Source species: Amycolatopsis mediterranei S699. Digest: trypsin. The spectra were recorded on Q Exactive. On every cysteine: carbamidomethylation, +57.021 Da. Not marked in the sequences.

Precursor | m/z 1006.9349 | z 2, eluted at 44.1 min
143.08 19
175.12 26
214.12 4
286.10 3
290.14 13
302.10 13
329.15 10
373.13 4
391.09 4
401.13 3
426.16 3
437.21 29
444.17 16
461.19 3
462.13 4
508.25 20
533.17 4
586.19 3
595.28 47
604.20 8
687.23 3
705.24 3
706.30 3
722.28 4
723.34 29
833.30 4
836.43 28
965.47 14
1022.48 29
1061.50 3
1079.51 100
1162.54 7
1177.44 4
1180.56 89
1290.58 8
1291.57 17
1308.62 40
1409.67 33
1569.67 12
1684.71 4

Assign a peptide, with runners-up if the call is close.
AAADDCTQTGGELQSAFDR, 0.99

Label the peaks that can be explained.
y1 (175.12), y2 (290.14), y3 (437.21), y4 (508.25), y5 (595.28), y6 (723.34), y7 (836.43), y8 (965.47), y9 (1022.48), y10 (1079.51), y11 (1180.56), y12 (1308.62), y13 (1409.67), y15 (1684.71), b2 (143.08), b3 (214.12), b4 (329.15), b5 (444.17), b6 (604.20), b8 (833.30), b12 (1177.44), y10-H2O (1061.50), y11-H2O (1162.54), y12-NH3 (1291.57), b5-H2O (426.16), b6-H2O (586.19), int. ADD (302.10), int. AADD (373.13), int. DDC (391.09), int. ADDC (462.13)

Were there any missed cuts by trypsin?
None.